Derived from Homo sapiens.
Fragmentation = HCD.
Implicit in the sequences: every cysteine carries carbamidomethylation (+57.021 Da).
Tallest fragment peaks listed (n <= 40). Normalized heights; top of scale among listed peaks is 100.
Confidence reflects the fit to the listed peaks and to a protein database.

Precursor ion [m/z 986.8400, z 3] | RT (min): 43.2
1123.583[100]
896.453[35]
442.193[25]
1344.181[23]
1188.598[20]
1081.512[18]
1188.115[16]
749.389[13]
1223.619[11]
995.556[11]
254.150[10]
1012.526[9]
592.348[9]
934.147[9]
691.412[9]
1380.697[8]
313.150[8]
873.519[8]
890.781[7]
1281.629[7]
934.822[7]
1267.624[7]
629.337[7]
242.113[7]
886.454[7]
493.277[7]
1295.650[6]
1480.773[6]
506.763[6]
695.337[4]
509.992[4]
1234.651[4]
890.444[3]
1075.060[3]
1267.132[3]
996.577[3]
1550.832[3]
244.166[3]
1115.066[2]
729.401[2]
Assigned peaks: {"242.113": "internal-PGS", "244.166": "a3", "254.150": "b3-H2O", "313.150": "internal-PGSA", "442.193": "internal-PGSAE", "506.763": "y10++", "695.337": "b8-H2O", "896.453": "y27+++", "934.147": "y28+++", "1012.526": "y10", "1075.060": "y21++", "1115.066": "y22-NH3++", "1123.583": "y22++", "1188.115": "y23++", "1223.619": "y24++", "1267.132": "y25++", "1267.624": "y13-H2O", "1295.650": "y26++", "1344.181": "b28++"}
Best hit: GTLPGSAEPPLTAVRPEGSEPPGFPTSGPR
P(correct): 90%
Modifications: none; Elemental formula: C130H204N36O43; Error: +3.3 ppm; Bonds covered: 10 of 29; Species: Homo sapiens; Observed mass: 2957.498 Da